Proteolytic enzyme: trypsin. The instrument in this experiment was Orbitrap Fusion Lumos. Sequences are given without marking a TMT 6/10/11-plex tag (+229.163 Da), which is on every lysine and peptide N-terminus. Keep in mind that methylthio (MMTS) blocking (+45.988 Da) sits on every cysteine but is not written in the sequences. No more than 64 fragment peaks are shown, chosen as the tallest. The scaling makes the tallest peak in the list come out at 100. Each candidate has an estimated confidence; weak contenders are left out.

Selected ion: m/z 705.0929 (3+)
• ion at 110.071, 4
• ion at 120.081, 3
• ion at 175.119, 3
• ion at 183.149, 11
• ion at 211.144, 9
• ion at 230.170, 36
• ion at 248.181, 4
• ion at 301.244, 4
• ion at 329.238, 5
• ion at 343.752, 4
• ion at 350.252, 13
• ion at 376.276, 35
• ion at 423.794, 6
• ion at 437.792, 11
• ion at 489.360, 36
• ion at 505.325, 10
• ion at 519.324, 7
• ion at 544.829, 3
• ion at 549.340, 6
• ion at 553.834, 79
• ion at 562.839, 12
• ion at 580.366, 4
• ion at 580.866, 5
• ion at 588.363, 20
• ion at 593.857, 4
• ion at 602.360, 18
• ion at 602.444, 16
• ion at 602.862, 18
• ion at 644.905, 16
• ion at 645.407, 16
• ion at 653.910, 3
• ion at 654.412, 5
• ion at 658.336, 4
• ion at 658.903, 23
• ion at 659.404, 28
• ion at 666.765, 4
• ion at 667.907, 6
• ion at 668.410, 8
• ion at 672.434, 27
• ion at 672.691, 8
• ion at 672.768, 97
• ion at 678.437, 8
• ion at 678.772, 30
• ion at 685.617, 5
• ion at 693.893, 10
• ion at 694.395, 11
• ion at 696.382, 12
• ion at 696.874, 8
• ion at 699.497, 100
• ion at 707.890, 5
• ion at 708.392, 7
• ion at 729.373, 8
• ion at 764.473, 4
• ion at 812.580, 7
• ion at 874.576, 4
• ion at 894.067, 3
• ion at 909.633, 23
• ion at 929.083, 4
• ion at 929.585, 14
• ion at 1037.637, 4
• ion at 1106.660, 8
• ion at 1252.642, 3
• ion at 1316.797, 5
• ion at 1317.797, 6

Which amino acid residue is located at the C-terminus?
Lysine (K).

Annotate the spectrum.
376.28,y1
489.36,y2
602.44,y3
699.50,y4
350.25,y4++
812.58,y5
909.63,y6
329.24,b1
343.75,b2++
874.58,b4
437.79,b4++
1037.64,b5
519.32,b5++
707.89,b8++
1106.66,b6-H3PO4
553.83,b6-H3PO4++
602.36,b7-H3PO4++
1316.80,b8-H3PO4
658.90,b8-H3PO4++
301.24,a1
672.43,precursor-H3PO4+++
183.15,int PL-CO
211.14,int PL
230.17,cleaved tag
602.86,b7-H3PO4++ iso1
659.40,b8-H3PO4++ iso1
708.39,b8++ iso1
1317.80,b8-H3PO4 iso1

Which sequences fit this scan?
VKSTYS(ph)PLPLLK
Estimated confidence: 0.99
Other candidates: none in contention

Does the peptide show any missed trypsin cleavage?
Yes; the enzyme missed 1, after K2.